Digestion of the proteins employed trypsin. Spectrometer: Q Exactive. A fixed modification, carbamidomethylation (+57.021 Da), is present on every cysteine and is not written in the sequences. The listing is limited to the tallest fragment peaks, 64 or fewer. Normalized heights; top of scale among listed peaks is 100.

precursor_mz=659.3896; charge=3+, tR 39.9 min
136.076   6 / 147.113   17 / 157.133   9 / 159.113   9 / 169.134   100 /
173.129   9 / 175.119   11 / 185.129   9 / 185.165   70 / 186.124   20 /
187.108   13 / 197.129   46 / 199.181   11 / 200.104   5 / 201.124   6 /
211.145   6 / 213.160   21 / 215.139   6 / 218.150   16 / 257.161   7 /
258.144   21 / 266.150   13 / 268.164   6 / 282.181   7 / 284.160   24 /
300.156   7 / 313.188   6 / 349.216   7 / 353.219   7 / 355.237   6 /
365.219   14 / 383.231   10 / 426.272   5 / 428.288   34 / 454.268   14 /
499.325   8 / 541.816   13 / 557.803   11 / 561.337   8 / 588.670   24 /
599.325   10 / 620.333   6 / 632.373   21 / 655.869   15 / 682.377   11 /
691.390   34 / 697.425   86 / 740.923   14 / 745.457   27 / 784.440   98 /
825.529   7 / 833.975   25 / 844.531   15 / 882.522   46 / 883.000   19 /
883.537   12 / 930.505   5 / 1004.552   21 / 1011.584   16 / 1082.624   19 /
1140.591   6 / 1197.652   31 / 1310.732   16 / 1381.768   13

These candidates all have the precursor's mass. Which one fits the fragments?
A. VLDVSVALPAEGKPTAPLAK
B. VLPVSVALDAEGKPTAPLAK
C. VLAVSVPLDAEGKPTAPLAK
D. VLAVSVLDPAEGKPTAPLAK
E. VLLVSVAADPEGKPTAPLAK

B; VLPVSVALDAEGKPTAPLAK. Matching the b and y ions to the spectrum gives 11 for A, 20 for B, 15 for C, 11 for D and 9 for E.

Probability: 0.99
Assignments: y1 147.113; int(AL-CO) 157.133; int(VS-CO) 159.113; int(PV-CO) 169.134; int(AL) 185.129; a2 185.165; int(GK) 186.124; int(VS) 187.108; int(PV) 197.129; y2-NH3 201.124; int(LP) 211.145; b2 213.160; y2 218.150; int(SVA) 258.144; int(PVS-H2O) 266.150; int(APL) 282.181; int(PVS) 284.160; int(ALD) 300.156; y7^2 349.216; int(APLA) 353.219; int(PVSV) 383.231; y4 428.288; int(PVSVA) 454.268; y5 499.325; y11^2 541.816; y18^3 588.670; y12^2 599.325; y13^2 655.869; y14-H2O^2 682.377; y14^2 691.390; y7 697.425; y15^2 740.923; y16^2 784.440; y8 825.529; y17^2 833.975; y10 1011.584; y11 1082.624; y12 1197.652; y13 1310.732; y14 1381.768